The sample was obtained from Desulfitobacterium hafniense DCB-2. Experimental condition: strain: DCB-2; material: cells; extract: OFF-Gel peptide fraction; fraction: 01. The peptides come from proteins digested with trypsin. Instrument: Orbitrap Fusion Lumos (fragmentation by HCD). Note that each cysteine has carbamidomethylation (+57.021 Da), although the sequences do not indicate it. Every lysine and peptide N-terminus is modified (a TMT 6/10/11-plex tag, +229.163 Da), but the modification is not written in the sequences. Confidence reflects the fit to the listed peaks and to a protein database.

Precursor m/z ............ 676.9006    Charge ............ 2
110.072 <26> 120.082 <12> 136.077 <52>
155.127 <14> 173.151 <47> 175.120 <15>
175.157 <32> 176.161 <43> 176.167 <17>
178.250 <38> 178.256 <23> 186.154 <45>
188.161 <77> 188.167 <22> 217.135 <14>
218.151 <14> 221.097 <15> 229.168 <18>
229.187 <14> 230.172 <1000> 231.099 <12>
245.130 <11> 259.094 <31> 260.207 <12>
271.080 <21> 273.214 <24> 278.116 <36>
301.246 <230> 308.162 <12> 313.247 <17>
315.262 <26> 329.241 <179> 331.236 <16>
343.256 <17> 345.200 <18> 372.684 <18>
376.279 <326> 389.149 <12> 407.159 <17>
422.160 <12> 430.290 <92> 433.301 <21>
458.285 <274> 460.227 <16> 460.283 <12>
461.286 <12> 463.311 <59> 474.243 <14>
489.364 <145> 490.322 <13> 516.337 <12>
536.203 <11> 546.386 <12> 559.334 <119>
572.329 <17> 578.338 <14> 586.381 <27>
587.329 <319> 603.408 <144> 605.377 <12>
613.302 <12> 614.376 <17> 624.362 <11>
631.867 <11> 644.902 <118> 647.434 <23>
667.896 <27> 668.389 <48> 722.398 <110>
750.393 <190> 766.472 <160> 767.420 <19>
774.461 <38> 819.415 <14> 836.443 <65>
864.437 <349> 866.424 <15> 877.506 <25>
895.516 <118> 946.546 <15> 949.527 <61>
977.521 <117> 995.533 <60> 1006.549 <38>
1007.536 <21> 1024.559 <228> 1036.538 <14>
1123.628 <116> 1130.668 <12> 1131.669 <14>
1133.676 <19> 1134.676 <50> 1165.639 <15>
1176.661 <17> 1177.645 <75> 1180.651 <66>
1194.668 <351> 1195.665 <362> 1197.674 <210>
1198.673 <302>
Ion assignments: 376.279 y1, 489.364 y2, 603.408 y3, 766.472 y4, 895.516 y5, 1024.559 y6, 329.241 b1, 458.285 b2, 587.329 b3, 750.393 b4, 864.437 b5, 977.521 b6, 586.381 y3-NH3, 877.506 y5-H2O, 1006.549 y6-H2O, 1007.536 y6-NH3, 301.246 a1, 430.290 a2, 559.334 a3, 722.398 a4, 836.443 a5, 949.527 a6, 667.896 prec-H2O^2, 668.389 prec-NH3^2, 231.099 int(EE-CO), 259.094 int(EE), 278.116 int(YN), 389.149 int(EYN-H2O), 407.159 int(EYN), 422.160 int(EEY), 536.203 int(EEYN), 136.077 Imm-Y, 230.172 whole tag
Assignment: VEEYNLK 0.99
Modifications: only the fixed ones; Elemental formula: C56[13C]8H103N11[15N]2O18; Error: +8.4 ppm; Share of listed intensity explained: 62%; Bonds covered: 6 of 6; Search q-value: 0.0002; Order taken from the database: none